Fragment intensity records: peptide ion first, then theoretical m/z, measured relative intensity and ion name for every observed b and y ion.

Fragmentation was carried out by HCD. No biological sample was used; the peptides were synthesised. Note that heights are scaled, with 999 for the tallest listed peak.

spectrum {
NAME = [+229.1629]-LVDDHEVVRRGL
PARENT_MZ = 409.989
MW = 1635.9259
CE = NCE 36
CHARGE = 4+
idx,mz,height,assignment
1,132.10,42,y1
2,189.12,21,y2
3,300.70,21,y5++
4,322.53,354,y8+++
5,343.25,999,b1
6,345.22,62,y3
7,350.23,250,y6++
8,360.87,187,y9+++
9,405.22,83,b5++
10,414.76,780,y7++
11,442.32,354,b2
12,469.74,73,b6++
13,483.29,572,y8++
14,501.33,42,y4
15,502.62,21,b11+++
16,540.80,146,y9++
17,557.35,687,b3
18,598.31,156,y10++
19,600.39,73,y5
20,647.85,83,y11++
21,672.38,458,b4
22,699.46,10,y6
}

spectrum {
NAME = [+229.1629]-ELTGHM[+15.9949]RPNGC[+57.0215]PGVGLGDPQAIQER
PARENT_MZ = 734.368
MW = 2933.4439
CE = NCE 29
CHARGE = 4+
idx,mz,height,assignment
1,175.12,80,y1
2,304.16,30,y2
3,359.21,50,b1
4,384.22,20,b5++
5,421.23,390,y7++
6,432.22,120,y3
7,472.30,20,b2
8,478.74,10,y8++
9,500.24,130,b11+++
10,535.78,20,b7++
11,545.30,110,y4
12,551.60,270,b13+++
13,573.34,20,b3
14,584.62,40,b14+++
15,592.31,10,y11++
16,603.63,120,b15+++
17,616.34,270,y5
18,630.37,40,b4
19,641.33,20,b9++
20,641.84,10,y12++
21,669.84,20,b10++
22,698.67,20,b18+++
23,718.88,40,y14++
24,744.40,130,y6
25,749.86,240,b11++
26,767.42,20,b5
27,826.90,430,b13++
28,827.40,360,y16++
29,841.45,999,y7
30,876.43,150,b14++
31,904.94,370,b15++
32,956.48,100,y8
33,961.48,50,b16++
34,989.99,40,b17++
35,1013.50,310,y9
36,1047.51,180,b18++
37,1126.59,40,y10
38,1183.61,170,y11
39,1282.68,10,y12
}

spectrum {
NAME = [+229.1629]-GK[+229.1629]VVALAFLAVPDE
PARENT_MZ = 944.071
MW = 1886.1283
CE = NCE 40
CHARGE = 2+
idx,mz,height,assignment
1,263.09,50,y2
2,360.14,130,y3
3,459.21,10,y4
4,549.38,999,b7++
5,622.91,569,b8++
6,644.45,40,b2
7,679.45,120,b9++
8,714.97,30,b10++
9,743.52,50,b3
10,842.59,60,b4
11,913.62,80,b5
12,1026.71,70,b6
13,1097.74,90,b7
14,1244.81,50,b8
15,1357.90,20,b9
}

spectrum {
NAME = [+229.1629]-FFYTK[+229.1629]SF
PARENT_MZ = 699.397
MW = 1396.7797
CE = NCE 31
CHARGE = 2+
idx,mz,height,assignment
1,377.24,539,b1
2,524.31,450,b2
3,573.34,470,b5++
4,610.38,200,y3
5,616.86,400,b6++
6,687.37,380,b3
7,711.42,420,y4
8,788.42,220,b4
9,874.49,589,y5
10,1021.56,999,y6
}

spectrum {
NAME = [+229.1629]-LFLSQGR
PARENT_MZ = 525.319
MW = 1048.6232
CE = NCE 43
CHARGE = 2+
idx,mz,height,assignment
1,175.12,599,y1
2,232.14,140,y2
3,343.25,999,b1
4,360.20,90,y3
5,447.23,190,y4
6,490.32,909,b2
7,560.32,180,y5
8,603.41,450,b3
9,690.44,230,b4
10,707.38,370,y6
11,818.50,60,b5
}

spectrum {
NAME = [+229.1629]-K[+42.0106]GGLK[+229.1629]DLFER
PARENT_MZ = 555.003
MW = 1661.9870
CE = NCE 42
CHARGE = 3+
idx,mz,height,assignment
1,175.12,869,y1
2,200.64,10,b1++
3,226.12,40,y3++
4,229.15,20,b2++
5,257.66,20,b3++
6,304.16,60,y2
7,400.28,180,b1
8,451.23,40,y3
9,457.30,50,b2
10,492.83,100,b5++
11,514.32,120,b3
12,518.80,10,y6++
13,550.35,999,b6++
14,564.31,500,y4
15,603.86,20,y8++
16,606.89,190,b7++
17,627.40,40,b4
18,632.37,130,y9++
19,679.34,30,y5
20,680.42,80,b8++
21,744.94,120,b9++
22,1263.73,20,y9
}

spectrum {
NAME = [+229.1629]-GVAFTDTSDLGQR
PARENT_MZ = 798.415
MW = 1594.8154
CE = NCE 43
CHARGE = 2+
idx,mz,height,assignment
1,175.12,450,y1
2,287.19,599,b1
3,303.18,60,y2
4,360.20,90,y3
5,386.26,410,b2
6,457.30,440,b3
7,473.28,999,y4
8,588.31,40,y5
9,604.37,210,b4
10,675.34,30,y6
11,705.41,100,b5
12,776.39,320,y7
13,820.44,250,b6
14,891.42,30,y8
15,921.49,30,b7
16,992.46,30,y9
17,1123.55,140,b9
18,1139.53,40,y10
19,1210.57,40,y11
}

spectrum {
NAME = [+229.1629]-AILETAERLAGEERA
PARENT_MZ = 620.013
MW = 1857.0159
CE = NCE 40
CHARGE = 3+
idx,mz,height,assignment
1,246.16,500,y2
2,301.21,633,b1
3,375.20,999,y3
4,414.29,866,b2
5,451.25,333,y8++
6,515.77,100,y9++
7,527.38,766,b3
8,551.29,133,y10++
9,557.33,433,b8++
10,561.26,599,y5
11,601.81,666,y11++
12,613.87,67,b9++
13,632.30,599,y6
14,649.39,166,b10++
15,656.42,866,b4
16,666.33,100,y12++
17,677.90,233,b11++
18,722.87,100,y13++
19,742.42,899,b12++
20,745.38,533,y7
21,757.47,366,b5
22,779.42,366,y14++
23,806.94,400,b13++
24,828.50,233,b6
}

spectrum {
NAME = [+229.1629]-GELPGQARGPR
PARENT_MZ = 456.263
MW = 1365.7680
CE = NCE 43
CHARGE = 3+
idx,mz,height,assignment
1,175.12,220,y1
2,272.17,60,y2
3,278.67,30,y5++
4,287.19,110,b1
5,329.19,210,y3
6,342.70,10,y6++
7,371.21,30,y7++
8,416.23,999,b2
9,419.74,270,y8++
10,476.28,130,y9++
11,519.80,30,b8++
12,529.32,470,b3
13,540.80,10,y10++
14,548.31,10,b9++
15,556.33,10,y5
16,596.84,30,b10++
17,626.37,20,b4
18,683.39,80,b5
19,684.39,30,y6
20,741.41,20,y7
21,811.45,20,b6
22,838.46,80,y8
}

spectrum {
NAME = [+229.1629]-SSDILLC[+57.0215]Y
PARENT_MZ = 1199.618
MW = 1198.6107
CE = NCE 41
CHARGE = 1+
idx,mz,height,assignment
1,317.20,50,b1
2,404.23,40,b2
3,519.26,999,b3
4,632.35,150,b4
5,745.43,60,b5
}

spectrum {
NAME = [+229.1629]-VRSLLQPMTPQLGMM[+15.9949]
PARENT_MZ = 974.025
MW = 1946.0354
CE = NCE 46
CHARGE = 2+
idx,mz,height,assignment
1,166.05,999,y1
2,297.09,190,y2
3,329.24,470,b1
4,354.12,80,y3
5,467.20,50,y4
6,485.34,140,b2
7,512.33,370,b7++
8,572.37,70,b3
9,577.85,120,b8++
10,628.37,40,b9++
11,685.46,100,b4
12,798.54,350,b5
13,926.60,300,b6
}

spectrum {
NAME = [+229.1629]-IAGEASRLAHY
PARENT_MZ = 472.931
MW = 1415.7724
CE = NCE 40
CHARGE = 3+
idx,mz,height,assignment
1,182.08,400,y1
2,319.14,230,y2
3,343.25,240,b1
4,390.18,40,y3
5,414.29,140,b2
6,457.77,999,b7++
7,471.31,260,b3
8,503.26,20,y4
9,514.31,470,b8++
10,549.83,529,b9++
11,600.36,300,b4
12,618.36,110,b10++
13,671.39,100,b5
14,746.39,30,y6
15,758.42,90,b6
16,817.43,40,y7
17,914.53,30,b7
18,1003.50,30,y9
19,1074.53,50,y10
20,1098.65,20,b9
}